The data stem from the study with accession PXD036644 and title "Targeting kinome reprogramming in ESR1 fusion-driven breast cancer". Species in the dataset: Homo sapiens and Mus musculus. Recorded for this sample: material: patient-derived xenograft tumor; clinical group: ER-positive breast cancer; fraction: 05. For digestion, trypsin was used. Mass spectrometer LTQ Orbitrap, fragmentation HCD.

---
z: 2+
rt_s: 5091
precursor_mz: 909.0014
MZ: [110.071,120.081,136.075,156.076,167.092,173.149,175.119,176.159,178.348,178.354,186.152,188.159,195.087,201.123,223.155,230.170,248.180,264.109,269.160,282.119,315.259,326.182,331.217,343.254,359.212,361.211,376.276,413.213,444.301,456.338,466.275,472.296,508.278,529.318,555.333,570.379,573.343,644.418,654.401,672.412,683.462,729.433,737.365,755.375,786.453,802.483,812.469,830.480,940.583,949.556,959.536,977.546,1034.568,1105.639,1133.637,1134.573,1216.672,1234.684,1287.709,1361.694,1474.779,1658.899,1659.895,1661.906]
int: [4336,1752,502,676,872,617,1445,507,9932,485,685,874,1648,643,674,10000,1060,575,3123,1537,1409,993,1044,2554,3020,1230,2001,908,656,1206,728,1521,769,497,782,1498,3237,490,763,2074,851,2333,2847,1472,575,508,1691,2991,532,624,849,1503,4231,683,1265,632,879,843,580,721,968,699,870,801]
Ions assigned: 110.071 imm H, 120.081 imm F, 167.092 int. GH-CO, 195.087 int. GH, 201.123 int. TV, 230.170 cleaved tag, 264.109 int. SGH-H2O, 269.160 y2, 282.119 int. SGH, 326.182 y3, 331.217 a1, 359.212 b1, 413.213 y4, 444.301 a2, 472.296 b2, 555.333 b3-H2O, 573.343 b3, 644.418 a4, 654.401 b4-H2O, 672.412 b4, 729.433 b5, 802.483 a6, 812.469 b6-H2O, 830.480 b6, 949.556 a7, 959.536 b7-H2O, 977.546 b7, 1034.568 b8, 1105.639 a9, 1133.637 b9, 1216.672 b10-H2O, 1234.684 b10, 1287.709 b11-H2O
First choice: [TMT6plex]-EITVGTFGVTAVSGHI (99%)
Mods: a TMT 6/10/11-plex tag on the N-terminus
Formula: C79[13C]4H134N19[15N]O25
Precursor mass error: -2.8 ppm
Matched intensity: 59%
Bonds covered: 13 of 15
Protein match: SUN domain-containing ossification factor (SUCO, Q9UBS9)
Species: Homo sapiens
Neutral mass: 1815.988 Da
Order not fixed by the main ion series: A11-V12, H15-I16